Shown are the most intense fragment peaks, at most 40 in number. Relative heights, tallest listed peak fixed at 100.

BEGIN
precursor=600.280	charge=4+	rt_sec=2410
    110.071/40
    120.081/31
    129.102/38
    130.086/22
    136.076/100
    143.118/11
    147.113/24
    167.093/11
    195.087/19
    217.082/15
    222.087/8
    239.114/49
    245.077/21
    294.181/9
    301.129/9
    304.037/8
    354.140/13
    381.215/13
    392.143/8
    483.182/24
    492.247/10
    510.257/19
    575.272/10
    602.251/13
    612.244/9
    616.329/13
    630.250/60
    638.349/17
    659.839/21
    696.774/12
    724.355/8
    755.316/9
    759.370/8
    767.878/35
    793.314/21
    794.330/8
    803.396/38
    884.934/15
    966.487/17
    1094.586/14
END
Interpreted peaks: y1 = 147.11; y2 = 294.18; y3 = 381.22; y4 = 510.26; y5 = 638.35; y8 = 966.49; y9 = 1094.59; y10^2+ = 616.33; y11^2+ = 659.84; y12^2+ = 724.36; y13^2+ = 767.88; y14^2+ = 803.40; y15^2+ = 884.93; b2 = 239.11; b3 = 354.14; b4 = 483.18; b5 = 630.25; b6 = 793.31; y1-H2O = 129.10; y1-NH3 = 130.09; y4-H2O = 492.25; y13-NH3^2+ = 759.37; b5-H2O = 612.24; internal-SE = 217.08; internal-DE = 245.08; internal-DEF = 392.14; immonium H = 110.07; immonium F = 120.08; immonium Y = 136.08
Leading candidate: THDEFYASESHKDNVKESFK
Match probability: 99%
Modifications: none; Formula: C105H152N28O37; Theoretical neutral mass: 2397.0873 Da; Share of listed intensity explained: 86%; Bonds covered: 16 of 19; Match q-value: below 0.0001; Protein: Uncharacterized protein (HCBAA847_0770, A0AAI8QGS8); Measured neutral mass: 2397.091 Da

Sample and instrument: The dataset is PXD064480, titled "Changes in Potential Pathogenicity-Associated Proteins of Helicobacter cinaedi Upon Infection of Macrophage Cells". Material from Helicobacter cinaedi CCUG 18818 = ATCC BAA-847 was analysed. Sample conditions: strain: ATCC BAA-847. Digestion: trypsin. Mass spectrometer used: Q Exactive HF.